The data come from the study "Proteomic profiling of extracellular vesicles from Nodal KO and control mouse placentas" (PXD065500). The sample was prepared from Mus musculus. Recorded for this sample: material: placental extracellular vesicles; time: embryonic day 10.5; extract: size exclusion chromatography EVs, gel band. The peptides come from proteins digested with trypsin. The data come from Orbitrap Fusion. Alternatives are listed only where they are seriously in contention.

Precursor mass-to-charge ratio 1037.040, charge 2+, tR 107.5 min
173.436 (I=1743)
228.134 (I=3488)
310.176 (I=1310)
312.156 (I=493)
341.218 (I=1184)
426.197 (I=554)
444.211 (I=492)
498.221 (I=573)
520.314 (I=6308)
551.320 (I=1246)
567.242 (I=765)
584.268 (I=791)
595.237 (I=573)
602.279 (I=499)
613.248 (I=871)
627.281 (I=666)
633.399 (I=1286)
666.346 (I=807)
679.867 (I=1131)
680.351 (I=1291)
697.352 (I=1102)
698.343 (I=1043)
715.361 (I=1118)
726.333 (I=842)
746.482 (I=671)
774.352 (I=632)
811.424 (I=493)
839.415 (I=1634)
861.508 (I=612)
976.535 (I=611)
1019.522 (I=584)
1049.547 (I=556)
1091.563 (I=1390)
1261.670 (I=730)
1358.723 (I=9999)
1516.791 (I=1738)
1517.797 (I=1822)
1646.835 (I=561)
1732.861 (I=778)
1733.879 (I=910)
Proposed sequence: INLSEGTPGIDDDILPIYK
Probability correct: 99%
Mods: none; Chemical formula: C93H149N21O32; Theoretical neutral mass: 2072.0678 Da; Bonds covered: 12 of 18; Source protein: Prolactin-7A1 (Prl7a1, O54830); Taxon: Mus musculus; Precursor neutral mass: 2072.065 Da; Residues the ladder does not order: I1-N2, S4-E5, G6-T7, G9-I10, P16-I17, Y18-K19
Fragment assignments: 310.176 is y2 +YK, 520.314 is y4 +PI, 633.399 is y5 +L, 746.482 is y6 +I, 861.508 is y7 +D, 976.535 is y8 +D, 1091.563 is y9 +D, 1261.670 is y11 +GI, 1358.723 is y12 +P, 679.867 is y12^2+, 1516.791 is y14 +GT, 1732.861 is y16 +SE, 228.134 is b2 +IN, 341.218 is b3 +L, 715.361 is b7, 697.352 is b7-18, 698.343 is b7-17, 444.211 is int. NLSE, 498.221 is int. PGIDD, 613.248 is int. PGIDDD, 1517.797 is y14 M+1, 1733.879 is y16 M+1